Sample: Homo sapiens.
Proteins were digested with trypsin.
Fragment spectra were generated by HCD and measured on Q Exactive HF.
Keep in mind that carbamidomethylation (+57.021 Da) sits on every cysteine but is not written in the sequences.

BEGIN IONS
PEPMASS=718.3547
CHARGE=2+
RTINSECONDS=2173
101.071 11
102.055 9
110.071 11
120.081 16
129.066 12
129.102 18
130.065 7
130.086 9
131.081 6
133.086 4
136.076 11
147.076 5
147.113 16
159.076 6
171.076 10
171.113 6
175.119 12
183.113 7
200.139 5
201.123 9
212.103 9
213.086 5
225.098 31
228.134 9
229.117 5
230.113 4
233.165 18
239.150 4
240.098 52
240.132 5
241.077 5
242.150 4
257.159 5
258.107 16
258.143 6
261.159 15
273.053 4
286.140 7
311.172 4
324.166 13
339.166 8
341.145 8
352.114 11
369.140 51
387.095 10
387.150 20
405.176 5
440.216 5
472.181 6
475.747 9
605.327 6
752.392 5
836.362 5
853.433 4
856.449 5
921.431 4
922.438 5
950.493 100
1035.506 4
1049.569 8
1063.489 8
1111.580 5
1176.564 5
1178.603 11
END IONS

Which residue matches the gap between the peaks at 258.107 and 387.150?
A difference of 129.043 is observed; it matches glutamate (E), residue mass 129.043.

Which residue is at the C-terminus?
Residue: arginine (R).

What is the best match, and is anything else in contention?
EQEVPTFTELSR, 0.99

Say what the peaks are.
| m/z | ion |
|---|---|
| 101.071 | imm(Q) |
| 102.055 | a1 |
| 120.081 | imm(F) |
| 175.119 | y1 |
| 183.113 | int LS-H2O |
| 201.123 | int LS |
| 229.117 | int EV |
| 230.113 | a2 |
| 240.098 | b2-H2O |
| 258.107 | b2 |
| 369.140 | b3-H2O |
| 387.150 | b3 |
| 475.747 | y8²⁺ |
| 605.327 | y5 |
| 752.392 | y6 |
| 853.433 | y7 |
| 950.493 | y8 |
| 1049.569 | y9 |
| 1178.603 | y10 |